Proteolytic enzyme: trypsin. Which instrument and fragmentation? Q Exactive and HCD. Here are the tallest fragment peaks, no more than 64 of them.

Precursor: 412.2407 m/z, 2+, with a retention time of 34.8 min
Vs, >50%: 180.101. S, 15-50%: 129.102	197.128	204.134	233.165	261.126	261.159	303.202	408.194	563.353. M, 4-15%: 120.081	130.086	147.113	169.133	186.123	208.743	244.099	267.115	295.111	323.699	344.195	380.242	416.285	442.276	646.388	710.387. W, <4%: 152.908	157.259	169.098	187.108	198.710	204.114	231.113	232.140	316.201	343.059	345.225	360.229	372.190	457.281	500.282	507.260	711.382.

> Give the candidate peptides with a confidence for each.
1. LM(ox)FIVGK (prob. 99%)

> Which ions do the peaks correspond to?
mz,ion
147.113,y1
204.134,y2
303.202,y3
416.285,y4
563.353,y5
710.387,y6
261.126,b2
408.194,b3
129.102,y1-H2O
130.086,y1-NH3
186.123,y2-H2O
187.108,y2-NH3
646.388,y6-CH4SO
197.128,b2-CH4SO
344.195,b3-CH4SO
457.281,b4-CH4SO
380.242,precursor-CH4SO++
233.165,int FI-CO
261.159,int FI
267.115,int M(ox)F-CO
295.111,int M(ox)F
360.229,int FIV
507.260,int M(ox)FIV
120.081,imm(F)

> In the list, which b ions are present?
b2 and b3.

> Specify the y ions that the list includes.
y1, y2, y3, y4, y5 and y6.

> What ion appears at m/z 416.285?
The annotation at m/z 416.285 is y4, which stands for the last 4 residues (IVGK), charge 1+.

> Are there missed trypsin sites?
No, none.